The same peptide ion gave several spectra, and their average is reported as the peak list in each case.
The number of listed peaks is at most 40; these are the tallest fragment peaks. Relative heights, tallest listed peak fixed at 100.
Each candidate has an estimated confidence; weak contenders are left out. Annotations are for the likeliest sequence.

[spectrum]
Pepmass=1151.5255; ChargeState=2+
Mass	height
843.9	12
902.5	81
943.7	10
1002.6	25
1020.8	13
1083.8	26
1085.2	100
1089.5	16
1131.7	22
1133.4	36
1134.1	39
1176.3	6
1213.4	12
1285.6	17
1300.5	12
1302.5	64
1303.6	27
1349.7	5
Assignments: y8 at 902.5, y11 at 1213.4, y12 at 1300.5, b9 at 1002.6, b10 at 1089.5, b13-H3PO4 at 1302.5, b13-H3PO4 13C at 1303.6
Proposed peptides:
- (+28.03)-LSSSPQC(+57.02)TLSGSS(+79.97)PPVGS(+79.97)LPK(+28.03)	tentative
- (+28.03)-LSSSPQC(+57.02)TLSGS(+79.97)SPPVGS(+79.97)LPK(+28.03)	doubtful
- (+28.03)-LSSSPQC(+57.02)TLSGS(+79.97)S(+79.97)PPVGSLPK(+28.03)	doubtful
The peaks do not settle the modification site.

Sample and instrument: Species: Arabidopsis thaliana. Fragmentation used: CID. Fragment m/z values are accurate only to about 0.5.